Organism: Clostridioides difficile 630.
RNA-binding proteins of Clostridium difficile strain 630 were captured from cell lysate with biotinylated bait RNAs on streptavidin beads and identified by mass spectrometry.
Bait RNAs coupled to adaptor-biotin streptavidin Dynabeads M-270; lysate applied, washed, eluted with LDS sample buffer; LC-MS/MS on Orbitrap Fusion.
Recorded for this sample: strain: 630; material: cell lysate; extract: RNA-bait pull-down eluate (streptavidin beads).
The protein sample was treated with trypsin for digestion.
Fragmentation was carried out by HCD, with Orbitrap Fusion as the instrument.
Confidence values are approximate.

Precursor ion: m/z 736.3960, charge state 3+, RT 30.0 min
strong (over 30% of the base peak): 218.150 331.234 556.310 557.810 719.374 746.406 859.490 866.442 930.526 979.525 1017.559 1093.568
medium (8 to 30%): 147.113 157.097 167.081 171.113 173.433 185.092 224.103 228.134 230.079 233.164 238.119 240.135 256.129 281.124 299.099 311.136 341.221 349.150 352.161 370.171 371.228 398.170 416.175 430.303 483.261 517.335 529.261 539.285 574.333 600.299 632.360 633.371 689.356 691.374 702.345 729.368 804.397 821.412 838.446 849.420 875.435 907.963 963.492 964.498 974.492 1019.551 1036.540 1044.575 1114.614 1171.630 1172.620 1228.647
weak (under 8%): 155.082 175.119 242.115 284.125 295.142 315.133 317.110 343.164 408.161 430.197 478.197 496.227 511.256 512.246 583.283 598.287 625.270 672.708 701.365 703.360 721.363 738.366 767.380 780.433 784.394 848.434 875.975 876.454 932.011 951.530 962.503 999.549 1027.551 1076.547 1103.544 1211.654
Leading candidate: KLENAYFIGGPSAINDSVIAK
Posterior probability: 0.99
Other contenders: n/a
Mods: none
Formula: C100H159N25O31
Theoretical neutral mass: 2206.1634 Da
Precursor error: +1.3 ppm
Intensity explained: 73%
Cleavages seen: 17 of 20
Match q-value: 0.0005
Protein: Cell wall protein cwp22 (cwp22, Q183E7)
Location: 515-535
Peak assignments: 147.113 (y1); 155.082 (int. GP); 157.097 (int. PS-CO); 167.081 (int. PS-H2O); 171.113 (int. IG); 185.092 (int. PS); 218.150 (y2); 224.103 (int. GPS-H2O); 228.134 (int. IN); 230.079 (int. ND); 238.119 (int. PSA-H2O); 242.115 (int. GPS); 256.129 (int. PSA); 299.099 (int. NDS-H2O); 315.133 (int. ENA); 317.110 (int. NDS); 331.234 (y3); 343.164 (int. IND); 349.150 (int. NAY); 371.228 (b3); 416.175 (int. NDSV); 430.197 (int. INDS); 430.303 (y4); 478.197 (int. ENAY); 517.335 (y5); 539.285 (b5-NH3); 556.310 (b5); 557.810 (y11 2+); 598.287 (int. PSAIND); 632.360 (y6); 691.374 (a6); 701.365 (b6-H2O); 702.345 (b6-NH3); 719.374 (b6); 746.406 (y7); 838.446 (a7); 848.434 (b7-H2O); 849.420 (b7-NH3); 859.490 (y8); 866.442 (b7); 930.526 (y9); 951.530 (a8); 962.503 (b8-NH3); 974.492 (y19-H2O 2+); 979.525 (b8); 999.549 (y10-H2O); 1017.559 (y10); 1036.540 (b9); 1076.547 (b10-NH3); 1093.568 (b10); 1114.614 (y11); 1171.630 (y12); 1172.620 (b11-H2O); 1228.647 (y13)